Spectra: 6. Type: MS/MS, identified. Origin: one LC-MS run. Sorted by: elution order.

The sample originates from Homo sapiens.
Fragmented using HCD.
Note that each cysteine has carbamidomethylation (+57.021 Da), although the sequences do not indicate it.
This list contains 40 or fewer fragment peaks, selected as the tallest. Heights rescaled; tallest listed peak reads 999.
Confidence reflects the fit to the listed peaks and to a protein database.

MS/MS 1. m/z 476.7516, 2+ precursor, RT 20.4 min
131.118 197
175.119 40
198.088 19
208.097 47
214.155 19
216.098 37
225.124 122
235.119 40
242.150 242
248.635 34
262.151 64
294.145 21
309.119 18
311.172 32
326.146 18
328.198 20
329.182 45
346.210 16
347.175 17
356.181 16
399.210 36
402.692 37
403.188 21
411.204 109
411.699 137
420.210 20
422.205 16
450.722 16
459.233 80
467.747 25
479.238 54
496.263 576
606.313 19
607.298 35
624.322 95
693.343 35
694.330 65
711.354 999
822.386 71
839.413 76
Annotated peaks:
y1: 175.119
y2: 262.151
y3: 399.210
y4: 496.263
y4++: 248.635
y5: 624.322
y6: 711.354
y6++: 356.181
y7: 839.413
y7++: 420.210
b2: 242.150
b3: 329.182
y4-NH3: 479.238
y5-H2O: 606.313
y5-NH3: 607.298
y6-H2O: 693.343
y6-NH3: 694.330
y6-H2O++: 347.175
y7-NH3: 822.386
y7-H2O++: 411.204
y7-NH3++: 411.699
b2-NH3: 225.124
b3-H2O: 311.172
a2: 214.155
parent-H2O++: 467.747
internal-QS-H2O: 198.088
internal-QS: 216.098
internal-PH: 235.119
Match: LQSQPHSR, probability 0.99
Elemental formula: C39H65N15O13
Precursor mass error: +0.0 ppm
Bonds covered: 7 of 7
Source protein: Ena/VASP-like protein (EVL, Q9UI08)
Organism: Homo sapiens
Order not fixed by the main ion series: none

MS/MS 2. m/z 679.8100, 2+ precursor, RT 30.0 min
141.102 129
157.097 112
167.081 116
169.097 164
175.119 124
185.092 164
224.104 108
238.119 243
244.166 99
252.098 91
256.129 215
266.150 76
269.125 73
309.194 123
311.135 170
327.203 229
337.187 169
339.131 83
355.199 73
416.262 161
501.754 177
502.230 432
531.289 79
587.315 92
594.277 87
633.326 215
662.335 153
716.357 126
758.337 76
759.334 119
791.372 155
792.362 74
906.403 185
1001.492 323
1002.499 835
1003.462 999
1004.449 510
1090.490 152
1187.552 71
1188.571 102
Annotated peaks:
y1: 175.119
y3: 416.262
y4: 531.289
y5: 662.335
y6: 791.372
y7: 906.403
y8: 1003.462
y8++: 502.230
y9: 1090.490
y10: 1187.552
y10++: 594.277
b3: 269.125
b3-NH3: 252.098
b4-NH3: 339.131
Match: NGPSPDEMDIQR, probability 0.90
Elemental formula: C54H87N17O22S
Precursor mass error: +9.0 ppm
Bonds covered: 9 of 11
Source protein: Ena/VASP-like protein (EVL, Q9UI08)
Organism: Homo sapiens
Order not fixed by the main ion series: N1-G2, I10-Q11

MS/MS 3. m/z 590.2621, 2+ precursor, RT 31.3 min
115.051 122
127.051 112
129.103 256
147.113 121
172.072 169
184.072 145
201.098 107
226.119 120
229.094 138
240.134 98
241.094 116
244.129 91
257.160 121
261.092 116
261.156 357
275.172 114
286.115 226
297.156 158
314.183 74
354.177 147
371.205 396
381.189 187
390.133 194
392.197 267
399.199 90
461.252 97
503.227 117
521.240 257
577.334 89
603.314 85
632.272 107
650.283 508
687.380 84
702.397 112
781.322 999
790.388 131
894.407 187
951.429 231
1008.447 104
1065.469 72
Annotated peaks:
y1: 147.113
y2: 261.156
y3: 392.197
y4: 521.240
y5: 650.283
y6: 781.322
y7: 894.407
y8: 951.429
y9: 1008.447
y10: 1065.469
b2: 115.051
b3: 172.072
b4: 229.094
b5: 286.115
b6: 399.199
y1-H2O: 129.103
y2-NH3: 244.129
y4-H2O: 503.227
y5-H2O: 632.272
b6-H2O: 381.189
a4: 201.098
a6: 371.205
internal-ME: 261.092
internal-MEE: 390.133
Match: GGGGGLMEEMNK, probability 0.99
Elemental formula: C46H78N14O18S2
Precursor mass error: +3.1 ppm
Bonds covered: 10 of 11
Source protein: Ena/VASP-like protein (EVL, Q9UI08)
Organism: Homo sapiens
Order not fixed by the main ion series: none

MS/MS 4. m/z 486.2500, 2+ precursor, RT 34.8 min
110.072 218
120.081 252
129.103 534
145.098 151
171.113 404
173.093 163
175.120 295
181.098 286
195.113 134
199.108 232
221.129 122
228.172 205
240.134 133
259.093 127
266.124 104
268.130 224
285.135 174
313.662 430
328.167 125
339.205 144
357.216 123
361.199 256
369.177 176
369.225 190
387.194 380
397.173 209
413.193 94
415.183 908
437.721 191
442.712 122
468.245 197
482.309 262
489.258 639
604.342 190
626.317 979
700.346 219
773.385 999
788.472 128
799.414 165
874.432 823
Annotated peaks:
y1: 175.120
y2: 361.199
y3: 489.258
y4: 626.317
y4++: 313.662
y5: 773.385
y5++: 387.194
y6: 874.432
y6++: 437.721
b2: 199.108
b2-H2O: 181.098
b3-H2O: 328.167
a2: 171.113
internal-HQ: 266.124
internal-FH: 285.135
internal-FHQ: 413.193
imm. H: 110.072
imm. F: 120.081
Match: PTFHQWR, probability 0.99
Elemental formula: C46H62N14O10
Precursor mass error: +8.3 ppm
Bonds covered: 6 of 6
Source protein: Ena/VASP-like protein (EVL, Q9UI08)
Organism: Homo sapiens
Order not fixed by the main ion series: none

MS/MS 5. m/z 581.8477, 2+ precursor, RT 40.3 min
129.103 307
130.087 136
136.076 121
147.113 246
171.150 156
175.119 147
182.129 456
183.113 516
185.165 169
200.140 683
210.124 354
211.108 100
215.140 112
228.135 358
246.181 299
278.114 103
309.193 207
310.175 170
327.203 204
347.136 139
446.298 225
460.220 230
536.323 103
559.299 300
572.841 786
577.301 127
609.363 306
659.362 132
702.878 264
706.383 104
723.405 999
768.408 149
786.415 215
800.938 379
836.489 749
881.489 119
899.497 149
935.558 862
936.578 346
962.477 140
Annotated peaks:
y1: 147.113
y2: 246.181
y4: 446.298
y5: 609.363
y6: 723.405
y7: 836.489
y8: 935.558
b2: 228.135
b3: 327.203
y1-H2O: 129.103
y1-NH3: 130.087
y6-NH3: 706.383
b2-H2O: 210.124
b2-NH3: 211.108
b3-H2O: 309.193
b3-NH3: 310.175
b5-H2O: 536.323
b7-H2O: 786.415
b8-H2O: 899.497
a2: 200.140
parent-H2O++: 572.841
internal-NY: 278.114
imm. Y: 136.076
Match: QVVINYSIVK, probability 0.99
Elemental formula: C54H91N13O15
Precursor mass error: +4.4 ppm
Bonds covered: 7 of 9
Source protein: Ena/VASP-like protein (EVL, Q9UI08)
Organism: Homo sapiens
Order not fixed by the main ion series: Q1-V2, S7-I8

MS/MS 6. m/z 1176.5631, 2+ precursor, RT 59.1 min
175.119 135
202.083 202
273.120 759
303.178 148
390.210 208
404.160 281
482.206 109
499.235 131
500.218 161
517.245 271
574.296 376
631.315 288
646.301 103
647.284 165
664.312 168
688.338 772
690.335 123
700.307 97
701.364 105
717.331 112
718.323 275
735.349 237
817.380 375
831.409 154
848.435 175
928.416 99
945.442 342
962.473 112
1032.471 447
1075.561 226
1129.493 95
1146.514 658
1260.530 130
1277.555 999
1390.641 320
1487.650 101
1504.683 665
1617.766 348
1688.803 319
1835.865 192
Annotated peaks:
y1: 175.119
y2: 303.178
y3: 390.210
y5: 574.296
y6: 631.315
y7: 688.338
y8: 817.380
y9: 945.442
y10: 1032.471
y11: 1146.514
y12: 1277.555
y13: 1390.641
y14: 1504.683
y15: 1617.766
y16: 1688.803
y17: 1835.865
b2: 202.083
b3: 273.120
b4: 404.160
b5: 517.245
b6: 664.312
b7: 735.349
b8: 848.435
b9: 962.473
b10: 1075.561
y9-NH3: 928.416
y11-NH3: 1129.493
y12-NH3: 1260.530
y14-NH3: 1487.650
b5-H2O: 499.235
b5-NH3: 500.218
b6-H2O: 646.301
b6-NH3: 647.284
b7-NH3: 718.323
b8-NH3: 831.409
Match: SNAMLFALNIMNSQEGGPSSQR, probability 0.99
Elemental formula: C97H158N30O34S2
Precursor mass error: +5.0 ppm
Bonds covered: 19 of 21
Source protein: Ena/VASP-like protein (EVL, Q9UI08)
Organism: Homo sapiens
Order not fixed by the main ion series: S1-N2, P18-S19